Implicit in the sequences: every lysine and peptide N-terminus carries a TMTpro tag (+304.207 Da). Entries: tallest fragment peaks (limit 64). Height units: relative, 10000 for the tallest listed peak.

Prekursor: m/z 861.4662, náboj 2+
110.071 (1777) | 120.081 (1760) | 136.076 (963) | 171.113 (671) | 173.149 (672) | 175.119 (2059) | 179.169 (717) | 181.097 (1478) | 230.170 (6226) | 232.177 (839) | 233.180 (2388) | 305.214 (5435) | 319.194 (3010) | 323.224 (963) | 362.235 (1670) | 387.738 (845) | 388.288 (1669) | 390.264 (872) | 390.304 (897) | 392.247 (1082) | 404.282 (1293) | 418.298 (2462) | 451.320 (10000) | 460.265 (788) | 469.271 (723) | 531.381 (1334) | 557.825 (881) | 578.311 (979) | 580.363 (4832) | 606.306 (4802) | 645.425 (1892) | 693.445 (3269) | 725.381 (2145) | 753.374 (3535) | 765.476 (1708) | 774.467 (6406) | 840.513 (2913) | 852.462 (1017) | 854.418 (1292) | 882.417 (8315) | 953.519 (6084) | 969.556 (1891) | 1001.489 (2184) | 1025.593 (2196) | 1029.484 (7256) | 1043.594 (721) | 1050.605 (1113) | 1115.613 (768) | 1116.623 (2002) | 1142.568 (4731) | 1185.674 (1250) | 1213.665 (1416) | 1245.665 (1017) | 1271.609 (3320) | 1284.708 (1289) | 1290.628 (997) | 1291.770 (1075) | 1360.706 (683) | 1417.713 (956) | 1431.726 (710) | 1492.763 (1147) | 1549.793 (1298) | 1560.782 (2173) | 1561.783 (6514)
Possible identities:
1. GDEFEFLEK: 99%
Cleavages seen: 8 of 8; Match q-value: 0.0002; From protein: E3 ubiquitin/ISG15 ligase TRIM25 (Trim25, Q61510); Residues: 301-309; Residues whose order the peaks leave open: none
Labelled peaks:
110.071 (1777) = ? | 120.081 (1760) = F immonium | 136.076 (963) = ? | 171.113 (671) = ? | 173.149 (672) = ? | 175.119 (2059) = ? | 179.169 (717) = ? | 181.097 (1478) = ? | 230.170 (6226) = ? | 232.177 (839) = ? | 233.180 (2388) = ? | 305.214 (5435) = cleaved tag | 319.194 (3010) = ? | 323.224 (963) = ? | 362.235 (1670) = b1 | 387.738 (845) = ? | 388.288 (1669) = ? | 390.264 (872) = ? | 390.304 (897) = ? | 392.247 (1082) = ? | 404.282 (1293) = ? | 418.298 (2462) = ? | 451.320 (10000) = y1 | 460.265 (788) = ? | 469.271 (723) = ? | 531.381 (1334) = ? | 557.825 (881) = ? | 578.311 (979) = a3 | 580.363 (4832) = y2 | 606.306 (4802) = b3 | 645.425 (1892) = ? | 693.445 (3269) = y3 | 725.381 (2145) = a4 | 753.374 (3535) = b4 | 765.476 (1708) = ? | 774.467 (6406) = ? | 840.513 (2913) = y4 | 852.462 (1017) = precursor-H2O^2+ | 854.418 (1292) = a5 | 882.417 (8315) = b5 | 953.519 (6084) = ? | 969.556 (1891) = y5 | 1001.489 (2184) = a6 | 1025.593 (2196) = ? | 1029.484 (7256) = b6 | 1043.594 (721) = ? | 1050.605 (1113) = ? | 1115.613 (768) = ? | 1116.623 (2002) = y6 | 1142.568 (4731) = b7 | 1185.674 (1250) = ? | 1213.665 (1416) = ? | 1245.665 (1017) = y7 | 1271.609 (3320) = b8 | 1284.708 (1289) = ? | 1290.628 (997) = ? | 1291.770 (1075) = ? | 1360.706 (683) = y8 | 1417.713 (956) = ? | 1431.726 (710) = ? | 1492.763 (1147) = ? | 1549.793 (1298) = ? | 1560.782 (2173) = ? | 1561.783 (6514) = ?

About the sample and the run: The sample is from Mus musculus. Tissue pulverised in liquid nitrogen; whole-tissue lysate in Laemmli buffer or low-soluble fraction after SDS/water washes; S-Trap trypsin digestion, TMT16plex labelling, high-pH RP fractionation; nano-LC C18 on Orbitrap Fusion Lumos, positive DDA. The sample was digested using trypsin. Instrument for these spectra: Orbitrap Fusion Lumos.